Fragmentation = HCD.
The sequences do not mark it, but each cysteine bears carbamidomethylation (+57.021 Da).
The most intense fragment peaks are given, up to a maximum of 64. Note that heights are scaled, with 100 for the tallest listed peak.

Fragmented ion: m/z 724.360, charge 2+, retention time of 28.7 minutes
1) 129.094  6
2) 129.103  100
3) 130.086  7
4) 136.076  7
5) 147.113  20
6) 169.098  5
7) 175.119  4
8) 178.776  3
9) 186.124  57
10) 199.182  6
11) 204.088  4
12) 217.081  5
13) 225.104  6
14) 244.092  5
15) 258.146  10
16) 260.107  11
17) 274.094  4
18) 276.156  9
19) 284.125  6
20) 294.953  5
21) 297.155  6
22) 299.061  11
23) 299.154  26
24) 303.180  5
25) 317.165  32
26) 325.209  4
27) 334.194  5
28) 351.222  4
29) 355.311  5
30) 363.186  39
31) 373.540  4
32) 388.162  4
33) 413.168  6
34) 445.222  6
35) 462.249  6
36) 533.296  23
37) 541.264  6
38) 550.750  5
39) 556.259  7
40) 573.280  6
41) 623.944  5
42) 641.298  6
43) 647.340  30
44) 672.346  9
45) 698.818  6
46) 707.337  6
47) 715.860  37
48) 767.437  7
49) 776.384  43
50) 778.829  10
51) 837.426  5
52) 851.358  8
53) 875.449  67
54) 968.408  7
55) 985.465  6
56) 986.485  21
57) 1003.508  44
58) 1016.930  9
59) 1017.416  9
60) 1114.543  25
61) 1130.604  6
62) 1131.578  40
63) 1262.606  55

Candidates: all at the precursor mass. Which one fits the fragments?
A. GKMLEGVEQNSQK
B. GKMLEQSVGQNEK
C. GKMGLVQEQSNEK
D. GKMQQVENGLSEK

Answer: D

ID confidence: 0.90
Interpreted peaks: 129.103 y1-H2O; 130.086 y1-NH3; 147.113 y1; 169.098 b2-NH3; 186.124 b2; 217.081 SE internal; 244.092 EN internal; 258.146 y2-H2O; 260.107 MQ internal; 276.156 y2; 299.154 b3-H2O; 317.165 b3; 363.186 y3; 445.222 b4; 533.296 y5; 556.259 b5-NH3; 573.280 b5; 647.340 y6; 672.346 b6; 715.860 precursor-NH3(2+); 776.384 y7; 875.449 y8; 986.485 y9-NH3; 1003.508 y9; 1114.543 y10-NH3; 1131.578 y10; 1262.606 y11